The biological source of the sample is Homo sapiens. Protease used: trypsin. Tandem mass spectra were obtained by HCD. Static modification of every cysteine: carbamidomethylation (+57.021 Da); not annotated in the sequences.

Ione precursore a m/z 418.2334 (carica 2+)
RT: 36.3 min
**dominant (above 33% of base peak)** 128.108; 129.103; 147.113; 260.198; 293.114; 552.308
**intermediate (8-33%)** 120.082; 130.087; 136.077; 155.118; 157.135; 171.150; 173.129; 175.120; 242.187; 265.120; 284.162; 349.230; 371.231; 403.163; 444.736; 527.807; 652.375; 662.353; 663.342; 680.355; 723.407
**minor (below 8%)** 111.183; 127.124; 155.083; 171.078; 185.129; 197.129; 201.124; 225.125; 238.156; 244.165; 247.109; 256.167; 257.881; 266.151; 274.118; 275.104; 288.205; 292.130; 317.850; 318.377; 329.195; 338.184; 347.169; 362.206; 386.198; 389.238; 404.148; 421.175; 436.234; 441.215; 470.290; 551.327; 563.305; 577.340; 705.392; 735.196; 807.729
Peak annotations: 147.113 [y1 +K], 260.198 [y2 +I], 389.238 [y3 +E], 552.308 [y4 +Y], 680.355 [y5 +Q], 284.162 [b2 +[Acetyl]-IQ], 129.103 [y1-H2O], 130.087 [y1-NH3], 242.187 [y2-H2O], 371.231 [y3-H2O], 662.353 [y5-H2O], 663.342 [y5-NH3], 266.151 [b2-H2O], 128.108 [a1], 256.167 [a2], 265.120 [int. YE-CO], 275.104 [int. YE-H2O], 292.130 [int. QY], 293.114 [int. YE], 403.163 [int. QYE-H2O], 421.175 [int. QYE], 136.077 [Y immonium]
Putative IDs:
1) [Acetyl]-IQYEIK	almost certain
Formula: C39H62N8O12 | Theoretical neutral mass: 834.4487 Da | Matched intensity: 61% | Cleavages seen: 5 of 5 | Protein match: Metalloproteinase inhibitor 2 (TIMP2, P16035) | Order not shown by the fragments: none